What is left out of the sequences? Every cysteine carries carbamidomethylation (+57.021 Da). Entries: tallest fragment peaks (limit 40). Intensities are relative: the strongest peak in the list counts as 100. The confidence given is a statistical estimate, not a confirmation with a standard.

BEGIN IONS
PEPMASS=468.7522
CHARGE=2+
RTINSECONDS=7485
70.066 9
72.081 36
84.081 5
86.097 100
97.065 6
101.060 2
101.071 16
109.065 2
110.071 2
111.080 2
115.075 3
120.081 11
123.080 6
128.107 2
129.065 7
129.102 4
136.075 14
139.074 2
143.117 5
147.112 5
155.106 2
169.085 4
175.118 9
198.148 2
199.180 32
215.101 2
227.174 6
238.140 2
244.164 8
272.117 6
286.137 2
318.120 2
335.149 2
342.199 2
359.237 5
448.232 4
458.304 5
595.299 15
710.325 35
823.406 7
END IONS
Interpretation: LLDFLCR (confidence 99%)
PTMs: only the fixed ones; Calculated monoisotopic mass: 935.4899 Da; Mass error: -0.0 ppm; Matched intensity: 58%; Cleavages seen: 6 of 6; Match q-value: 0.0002; Organism: Mus musculus; Order not shown by the fragments: none
Peak assignments: 86.097 is Imm-L/I; 120.081 is Imm-F; 175.118 is y1+; 199.180 is a2+; 227.174 is b2+; 318.120 is y2-NH3+; 335.149 is y2+; 342.199 is b3+; 448.232 is y3+; 595.299 is y4+; 710.325 is y5+; 823.406 is y6+

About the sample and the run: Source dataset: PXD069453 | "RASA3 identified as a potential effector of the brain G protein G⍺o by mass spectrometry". This sample is of Mus musculus origin. Recorded for this sample: material: whole brain lysate immunoprecipitate; treatment: anti-Gαo IP, GTPγS; dose: 100 µM nucleotide; extract: gel plug in-gel tryptic digest. Proteins were digested with trypsin. Instrument of acquisition: Q Exactive Plus.